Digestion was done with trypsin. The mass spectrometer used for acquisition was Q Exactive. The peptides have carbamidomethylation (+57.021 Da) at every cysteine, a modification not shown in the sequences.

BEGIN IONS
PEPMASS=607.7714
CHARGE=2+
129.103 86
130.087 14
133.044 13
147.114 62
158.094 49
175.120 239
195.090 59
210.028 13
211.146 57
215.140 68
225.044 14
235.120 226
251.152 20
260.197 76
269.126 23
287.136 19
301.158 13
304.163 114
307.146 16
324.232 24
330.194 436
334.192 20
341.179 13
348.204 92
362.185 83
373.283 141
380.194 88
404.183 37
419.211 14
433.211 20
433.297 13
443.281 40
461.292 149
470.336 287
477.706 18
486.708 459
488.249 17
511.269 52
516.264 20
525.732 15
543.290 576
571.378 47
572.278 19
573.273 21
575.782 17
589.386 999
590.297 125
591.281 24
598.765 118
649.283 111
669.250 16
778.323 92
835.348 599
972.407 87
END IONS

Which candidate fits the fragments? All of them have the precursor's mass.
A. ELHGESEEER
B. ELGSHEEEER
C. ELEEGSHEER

A
How many b and y ions match? 9 for A, 5 for B and 5 for C.

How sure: 99%
Fragment matches:
| m/z | ion |
|---|---|
| 158.094 | y1-NH3 |
| 175.120 | y1 |
| 215.140 | a2 |
| 287.136 | y2-NH3 |
| 304.163 | y2 |
| 362.185 | b3-H2O |
| 380.194 | b3 |
| 419.211 | b4-H2O |
| 433.211 | y3 |
| 477.706 | y8-H2O++ |
| 486.708 | y8++ |
| 598.765 | p-H2O++ |
| 649.283 | y5 |
| 778.323 | y6 |
| 835.348 | y7 |
| 972.407 | y8 |